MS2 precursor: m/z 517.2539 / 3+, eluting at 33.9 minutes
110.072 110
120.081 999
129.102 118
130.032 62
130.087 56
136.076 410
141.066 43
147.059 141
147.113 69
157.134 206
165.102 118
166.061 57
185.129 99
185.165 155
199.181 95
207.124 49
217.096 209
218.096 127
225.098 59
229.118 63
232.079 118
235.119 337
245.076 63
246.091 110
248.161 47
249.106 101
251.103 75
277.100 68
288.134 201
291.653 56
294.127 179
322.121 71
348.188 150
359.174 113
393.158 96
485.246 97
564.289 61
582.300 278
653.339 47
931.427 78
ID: FC(+71.04)ALIDYAPHSNK
Reliability: fair, 75%
Peak labels:
- 147.113: y1+
- 348.188: y3+
- 485.246: y4+
- 582.300: y5+
- 291.653: y5++
- 653.339: y6+
- 931.427: y8+
- 322.121: b2+
- 393.158: b3+
- 129.102: y1-H2O+
- 130.087: y1-NH3+
- 564.289: y5-H2O+
- 294.127: a2+
- 157.134: int. AL-CO
- 185.129: int. AL
- 207.124: int. PH-CO
- 218.096: int. C(+71.04)A-CO
- 225.098: int. HS
- 229.118: int. ID
- 235.119: int. PH
- 246.091: int. C(+71.04)A
- 359.174: int. C(+71.04)AL
- 110.072: Imm-H
- 120.081: Imm-F
- 136.076: Imm-Y

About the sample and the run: The sample was digested using trypsin. Fragmentation = HCD.